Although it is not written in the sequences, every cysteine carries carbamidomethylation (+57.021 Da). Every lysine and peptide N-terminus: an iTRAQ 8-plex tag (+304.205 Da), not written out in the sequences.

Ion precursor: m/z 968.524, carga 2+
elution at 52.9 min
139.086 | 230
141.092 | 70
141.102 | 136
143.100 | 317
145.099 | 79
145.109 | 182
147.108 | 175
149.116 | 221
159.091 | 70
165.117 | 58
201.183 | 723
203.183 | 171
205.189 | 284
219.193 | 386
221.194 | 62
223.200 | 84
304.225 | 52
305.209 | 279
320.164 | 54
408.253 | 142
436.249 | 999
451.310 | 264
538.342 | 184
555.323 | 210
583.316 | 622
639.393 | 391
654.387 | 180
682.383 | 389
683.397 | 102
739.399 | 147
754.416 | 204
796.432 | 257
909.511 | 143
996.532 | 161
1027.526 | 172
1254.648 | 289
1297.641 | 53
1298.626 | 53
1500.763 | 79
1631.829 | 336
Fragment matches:
y1 +K: 451.310
y2 +S: 538.342
y3 +T: 639.393
y4 +D: 754.416
y6 +SW: 1027.526
y9 +GGL: 1254.648
y11 +FV: 1500.763
b1 +M: 436.249
b2 +F: 583.316
b3 +V: 682.383
b4 +G: 739.399
b5 +G: 796.432
b6 +L: 909.511
b7 +S: 996.532
b9 +WD: 1297.641
a1: 408.253
a2: 555.323
a3: 654.387
imm. W: 159.091
cleaved tag: 305.209
Best hit: MFVGGLSWDTSK 99%
Modifications: only the fixed ones
Elemental formula: C74[13C]14H138N20[15N]2O24S
Calculated monoisotopic mass: 1935.0385 Da
Matched intensity: 58%
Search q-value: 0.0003
Order not shown by the fragments: none

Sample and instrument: The proteins were cleaved with trypsin. Tandem mass spectra were obtained on Q Exactive.